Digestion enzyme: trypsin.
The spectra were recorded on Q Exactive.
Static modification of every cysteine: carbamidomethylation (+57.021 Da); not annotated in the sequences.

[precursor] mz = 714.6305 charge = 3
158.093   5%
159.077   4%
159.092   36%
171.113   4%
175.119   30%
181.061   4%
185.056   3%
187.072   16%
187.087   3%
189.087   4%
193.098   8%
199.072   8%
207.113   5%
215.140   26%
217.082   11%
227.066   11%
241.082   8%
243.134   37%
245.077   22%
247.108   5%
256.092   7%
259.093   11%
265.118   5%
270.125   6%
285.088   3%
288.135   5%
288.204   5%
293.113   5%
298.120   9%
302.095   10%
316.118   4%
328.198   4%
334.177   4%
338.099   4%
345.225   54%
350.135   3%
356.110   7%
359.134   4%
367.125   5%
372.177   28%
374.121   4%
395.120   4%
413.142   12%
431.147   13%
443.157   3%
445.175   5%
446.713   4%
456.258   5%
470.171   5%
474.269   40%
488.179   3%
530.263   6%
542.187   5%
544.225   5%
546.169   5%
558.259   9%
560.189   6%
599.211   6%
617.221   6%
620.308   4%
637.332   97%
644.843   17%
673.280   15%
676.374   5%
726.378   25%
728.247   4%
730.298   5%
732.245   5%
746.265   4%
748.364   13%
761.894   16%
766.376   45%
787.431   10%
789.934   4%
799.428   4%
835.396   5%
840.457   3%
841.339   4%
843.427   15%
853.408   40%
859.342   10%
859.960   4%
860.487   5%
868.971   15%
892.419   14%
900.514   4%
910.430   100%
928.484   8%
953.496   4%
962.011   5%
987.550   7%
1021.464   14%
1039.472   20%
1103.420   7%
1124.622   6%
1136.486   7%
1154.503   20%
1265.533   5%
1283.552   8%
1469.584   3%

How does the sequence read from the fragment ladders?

Precursor at m/z 714.6305 and 3+, hence neutral mass 2140.870 Da.

We read the y series from the C-terminus, starting from water plus a proton (19.018):
y1 175.119: +156.101 = R
y2 288.204: +113.085 = L/I
y3 345.225: +57.021 = G
y4 474.269: +129.044 = E
y5 637.332: +163.063 = Y
y6 766.376: +129.044 = E
y7 853.408: +87.032 = S
y8 910.430: +57.022 = G
y9 1039.472: +129.042 = E
y10 1154.503: +115.031 = D
y11 1283.552: +129.049 = E
Whole peptide (MH+) minus the last y ion: 858.32 = an unread stretch

Series: b; read from: N-terminus; start: a proton (1.007):
b2 243.134: +242.127 = a gap that could be E + L/I, or K + N
b3 372.177: +129.043 = E
b4 558.259: +186.082 = W
b5 673.280: +115.021 = D
b 859.342: +186.062 = a gap that could be W, or A + D, or E + G
b 1103.420: +244.078 = a gap that could be D + E, or M(+15.99) + P

The steps fix [242.127]EWD[186.062]EDEGSEYEGLR, where a mass stands for residues that they leave open. L stands for leucine or isoleucine, which have the same mass.

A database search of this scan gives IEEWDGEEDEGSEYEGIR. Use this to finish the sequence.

242.127 Da is IE, whose residues add up to 242.127.
186.062 Da is GE, whose residues add up to 186.064.
The whole peptide comes to 2140.871 Da, against 2140.870 measured.

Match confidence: 99%
Ions assigned: 175.119 y_1; 288.204 y_2; 345.225 y_3; 474.269 y_4; 637.332 y_5; 766.376 y_6; 853.408 y_7; 910.430 y_8; 1039.472 y_9; 1154.503 y_10; 1283.552 y_11; 243.134 b_2; 372.177 b_3; 558.259 b_4; 673.280 b_5; 859.342 b_7; 1103.420 b_9; 158.093 y_1-17; 328.198 y_3-17; 456.258 y_4-18; 620.308 y_5-17; 748.364 y_6-18; 835.396 y_7-18; 892.419 y_8-18; 446.713 y_8-18(2+); 1021.464 y_9-18; 1136.486 y_10-18; 1265.533 y_11-18; 841.339 b_7-18; 215.140 a_2; 530.263 a_4; 159.077 int GE-28; 171.113 int GI; 187.072 int GE; 189.087 int SE-28; 199.072 int SE-18; 217.082 int SE; 227.066 int ED-18; 241.082 int EE-18; 245.077 int ED; 259.093 int EE; 265.118 int EY-28; 293.113 int EY; 316.118 int GEE; 350.135 int YEG; 356.110 int EED-18; 359.134 int WDG; 374.121 int EED; 445.175 int EEW; 488.179 int EWDG; 159.092 imm. W